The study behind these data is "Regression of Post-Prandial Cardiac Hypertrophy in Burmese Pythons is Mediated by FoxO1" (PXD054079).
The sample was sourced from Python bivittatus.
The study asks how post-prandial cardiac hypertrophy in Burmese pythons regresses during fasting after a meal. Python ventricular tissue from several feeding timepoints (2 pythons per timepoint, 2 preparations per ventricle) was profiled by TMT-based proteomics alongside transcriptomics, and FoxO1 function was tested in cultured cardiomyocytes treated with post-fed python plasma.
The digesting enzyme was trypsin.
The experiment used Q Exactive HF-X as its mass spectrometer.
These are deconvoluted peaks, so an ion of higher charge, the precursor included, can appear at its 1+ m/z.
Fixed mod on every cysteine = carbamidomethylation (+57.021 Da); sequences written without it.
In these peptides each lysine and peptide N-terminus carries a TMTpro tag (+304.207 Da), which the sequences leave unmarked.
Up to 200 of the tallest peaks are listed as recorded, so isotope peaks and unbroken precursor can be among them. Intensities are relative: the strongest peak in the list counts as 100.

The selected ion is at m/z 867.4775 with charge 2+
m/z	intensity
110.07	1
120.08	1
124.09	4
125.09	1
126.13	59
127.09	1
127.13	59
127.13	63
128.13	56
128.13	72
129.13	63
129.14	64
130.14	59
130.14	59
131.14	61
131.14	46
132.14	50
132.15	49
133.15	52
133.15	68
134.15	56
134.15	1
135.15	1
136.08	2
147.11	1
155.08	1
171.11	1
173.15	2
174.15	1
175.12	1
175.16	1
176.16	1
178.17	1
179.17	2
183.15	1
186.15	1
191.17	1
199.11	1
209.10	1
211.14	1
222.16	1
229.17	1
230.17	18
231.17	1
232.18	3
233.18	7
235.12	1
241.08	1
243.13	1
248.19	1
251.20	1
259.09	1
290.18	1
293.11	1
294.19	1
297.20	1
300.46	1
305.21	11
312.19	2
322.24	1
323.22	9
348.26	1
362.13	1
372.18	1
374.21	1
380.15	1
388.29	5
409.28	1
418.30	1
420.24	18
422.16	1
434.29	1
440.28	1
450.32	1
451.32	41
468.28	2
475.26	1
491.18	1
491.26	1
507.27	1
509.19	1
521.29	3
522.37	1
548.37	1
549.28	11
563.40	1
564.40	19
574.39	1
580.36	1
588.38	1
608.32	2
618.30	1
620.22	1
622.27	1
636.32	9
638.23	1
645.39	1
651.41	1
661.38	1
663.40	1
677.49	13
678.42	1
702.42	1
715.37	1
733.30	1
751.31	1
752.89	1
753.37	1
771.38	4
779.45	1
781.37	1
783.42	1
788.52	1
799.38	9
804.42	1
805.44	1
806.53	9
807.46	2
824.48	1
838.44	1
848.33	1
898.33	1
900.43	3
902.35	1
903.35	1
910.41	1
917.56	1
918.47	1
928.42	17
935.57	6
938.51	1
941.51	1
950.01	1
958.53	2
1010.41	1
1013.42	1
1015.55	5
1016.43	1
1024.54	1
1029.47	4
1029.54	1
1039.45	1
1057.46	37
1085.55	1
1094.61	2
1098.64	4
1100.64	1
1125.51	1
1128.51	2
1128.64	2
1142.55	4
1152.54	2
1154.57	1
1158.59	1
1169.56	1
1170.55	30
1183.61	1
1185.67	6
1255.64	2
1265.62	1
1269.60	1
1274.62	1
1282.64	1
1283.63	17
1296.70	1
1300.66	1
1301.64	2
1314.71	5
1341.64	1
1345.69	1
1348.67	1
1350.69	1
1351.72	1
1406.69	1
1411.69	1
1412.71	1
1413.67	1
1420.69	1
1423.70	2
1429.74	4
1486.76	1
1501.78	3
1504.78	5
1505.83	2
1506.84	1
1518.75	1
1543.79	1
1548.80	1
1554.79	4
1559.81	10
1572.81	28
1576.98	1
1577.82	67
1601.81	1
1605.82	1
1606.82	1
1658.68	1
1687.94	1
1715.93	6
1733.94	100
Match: DESYEELLK - firm
Mods: only the fixed ones
Elemental formula: C65[13C]14H126N12[15N]4O26
Mass error: +1.4 ppm
Matched intensity: 83%
Bonds covered: 8 of 8
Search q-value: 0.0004
Neutral mass: 1732.940 Da
Order not shown by the fragments: none
Peak annotations: reporter ion = 126.13; reporter ion = 127.13; reporter ion = 127.13; reporter ion = 128.13; reporter ion = 128.13; reporter ion = 129.13; reporter ion = 129.14; reporter ion = 130.14; reporter ion = 130.14; reporter ion = 131.14; reporter ion = 131.14; reporter ion = 132.14; reporter ion = 132.15; reporter ion = 133.15; reporter ion = 133.15; reporter ion = 134.15; reporter ion = 134.15; reporter ion = 135.15; imm Y = 136.08; internal-EE-H2O = 241.08; internal-EL = 243.13; internal-EE = 259.09; internal-YE = 293.11; tag ion = 305.21; internal-ESY-H2O = 362.13; internal-EEL = 372.18; internal-ESY = 380.15; b(1) = 420.24; internal-YEE = 422.16; y(1)-NH3 = 434.29; y(1) = 451.32; internal-ESYE = 509.19; a(2) = 521.29; b(2) = 549.28; y(2) = 564.40; a(3) = 608.32; b(3)-H2O = 618.30; b(3) = 636.32; y(3) = 677.49; a(4) = 771.38; b(4)-H2O = 781.37; y(4)-H2O = 788.52; b(4) = 799.38; y(4) = 806.53; a(5) = 900.43; b(5)-H2O = 910.41; y(5)-H2O = 917.56; b(5) = 928.42; y(5) = 935.57; a(6) = 1029.47; b(6)-H2O = 1039.45; b(6) = 1057.46; y(6) = 1098.64; a(7) = 1142.55; b(7)-H2O = 1152.54; b(7) = 1170.55; y(7) = 1185.67; a(8) = 1255.64; b(8)-H2O = 1265.62; b(8) = 1283.63; y(8)-H2O = 1296.70; y(8) = 1314.71; precursor = 1733.94